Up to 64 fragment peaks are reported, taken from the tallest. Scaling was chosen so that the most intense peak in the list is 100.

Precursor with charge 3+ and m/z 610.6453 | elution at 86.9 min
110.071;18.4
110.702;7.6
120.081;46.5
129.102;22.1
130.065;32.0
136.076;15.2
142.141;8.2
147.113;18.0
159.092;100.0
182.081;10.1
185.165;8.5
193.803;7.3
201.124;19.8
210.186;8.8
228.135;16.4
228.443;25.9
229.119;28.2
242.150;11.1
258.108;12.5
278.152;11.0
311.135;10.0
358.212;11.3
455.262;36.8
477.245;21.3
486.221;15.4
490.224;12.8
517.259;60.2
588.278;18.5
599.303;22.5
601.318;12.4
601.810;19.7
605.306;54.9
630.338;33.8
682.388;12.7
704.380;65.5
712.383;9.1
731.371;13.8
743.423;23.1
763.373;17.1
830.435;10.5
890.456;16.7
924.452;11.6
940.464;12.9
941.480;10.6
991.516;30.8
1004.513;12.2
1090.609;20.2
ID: IDLQEINNWVQAQMK [confident, 99%]
Theoretical neutral mass: 1828.9142 Da; Share of listed intensity explained: 48%; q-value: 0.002; Order not fixed by the main ion series: I1-D2, L3-E5, A12-Q13
Assignments: 147.113 y1, 278.152 y2, 477.245 y4, 605.306 y5, 704.380 y6, 890.456 y7, 1004.513 y8, 229.119 b2, 599.303 b5, 712.383 b6, 940.464 b8, 129.102 y1-H2O, 588.278 y5-NH3, 201.124 a2, 228.135 int IN, 242.150 int LQ, 258.108 int QE, 486.221 int DLQE, 159.092 imm W

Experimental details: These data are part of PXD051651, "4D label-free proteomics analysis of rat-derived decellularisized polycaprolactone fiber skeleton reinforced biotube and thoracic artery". Species: Rattus norvegicus. Conditions of this sample: material: decellularized polycaprolactone fiber reinforced biotube. Proteins were digested with trypsin. Acquisition: HCD on Orbitrap Fusion.